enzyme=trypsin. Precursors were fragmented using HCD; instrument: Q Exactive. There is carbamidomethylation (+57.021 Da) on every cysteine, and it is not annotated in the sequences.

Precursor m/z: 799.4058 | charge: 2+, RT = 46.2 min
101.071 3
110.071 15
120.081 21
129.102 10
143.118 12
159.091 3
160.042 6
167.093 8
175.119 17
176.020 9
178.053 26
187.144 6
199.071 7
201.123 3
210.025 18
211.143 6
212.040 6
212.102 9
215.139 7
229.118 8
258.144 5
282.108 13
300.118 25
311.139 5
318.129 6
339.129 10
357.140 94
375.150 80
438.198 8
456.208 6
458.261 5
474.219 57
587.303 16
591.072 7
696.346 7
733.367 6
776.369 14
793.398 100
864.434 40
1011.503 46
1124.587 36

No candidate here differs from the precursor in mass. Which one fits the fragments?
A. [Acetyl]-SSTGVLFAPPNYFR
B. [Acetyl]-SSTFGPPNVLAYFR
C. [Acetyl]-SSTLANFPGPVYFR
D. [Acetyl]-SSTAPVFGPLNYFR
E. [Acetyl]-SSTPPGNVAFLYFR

The answer is A.

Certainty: 99%
Annotated peaks: y1 +R 175.119, y5 696.346, y6 +P 793.398, y7 +A 864.434, y8 +F 1011.503, y9 +L 1124.587, b3 +[Acetyl]-SST 318.129, b4 +G 375.150, b5 +V 474.219, b6 +L 587.303, y6-NH3 776.369, b2-H2O 199.071, b3-H2O 300.118, b4-H2O 357.140, b5-H2O 456.208, internal-PN 212.102, internal-TGV 258.144, internal-YF 311.139, F immonium 120.081